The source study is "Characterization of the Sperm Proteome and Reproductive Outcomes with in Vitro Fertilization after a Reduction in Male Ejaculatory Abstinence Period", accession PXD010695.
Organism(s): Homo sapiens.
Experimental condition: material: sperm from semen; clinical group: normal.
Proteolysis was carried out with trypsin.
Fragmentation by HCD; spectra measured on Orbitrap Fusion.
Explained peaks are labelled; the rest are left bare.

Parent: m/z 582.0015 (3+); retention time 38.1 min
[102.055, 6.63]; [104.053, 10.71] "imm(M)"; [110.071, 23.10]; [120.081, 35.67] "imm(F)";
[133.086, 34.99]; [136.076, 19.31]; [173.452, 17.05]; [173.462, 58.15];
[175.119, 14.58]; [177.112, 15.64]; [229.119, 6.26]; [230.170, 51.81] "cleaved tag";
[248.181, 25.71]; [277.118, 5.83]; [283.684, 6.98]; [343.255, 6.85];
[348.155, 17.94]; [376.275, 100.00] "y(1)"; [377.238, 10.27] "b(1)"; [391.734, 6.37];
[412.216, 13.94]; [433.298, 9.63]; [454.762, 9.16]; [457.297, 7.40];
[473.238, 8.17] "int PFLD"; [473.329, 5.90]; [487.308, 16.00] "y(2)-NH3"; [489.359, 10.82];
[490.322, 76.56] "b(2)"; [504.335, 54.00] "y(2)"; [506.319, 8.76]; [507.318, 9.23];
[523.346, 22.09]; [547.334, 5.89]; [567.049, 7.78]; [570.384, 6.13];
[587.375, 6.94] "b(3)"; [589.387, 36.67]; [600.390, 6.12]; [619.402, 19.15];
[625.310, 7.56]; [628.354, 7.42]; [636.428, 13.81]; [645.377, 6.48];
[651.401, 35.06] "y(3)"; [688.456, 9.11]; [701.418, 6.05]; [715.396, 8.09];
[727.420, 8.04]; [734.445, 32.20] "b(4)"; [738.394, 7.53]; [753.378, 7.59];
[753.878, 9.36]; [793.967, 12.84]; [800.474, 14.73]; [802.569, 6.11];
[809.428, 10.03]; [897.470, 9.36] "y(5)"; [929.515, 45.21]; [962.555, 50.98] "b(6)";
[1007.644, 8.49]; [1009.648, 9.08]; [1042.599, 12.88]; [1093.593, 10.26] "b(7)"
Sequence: [+229.1629]-FLPFLDMFQK[+229.1629] (prob. 0.99)
Modifications: a TMT 6/10/11-plex tag on the N-terminus and a TMT 6/10/11-plex tag on K10
Molecular formula: C80[13C]8H132N14[15N]2O18S
Precursor error: -0.5 ppm
Intensity explained: 44%
Organism: Homo sapiens
Measured neutral mass: 1742.983 Da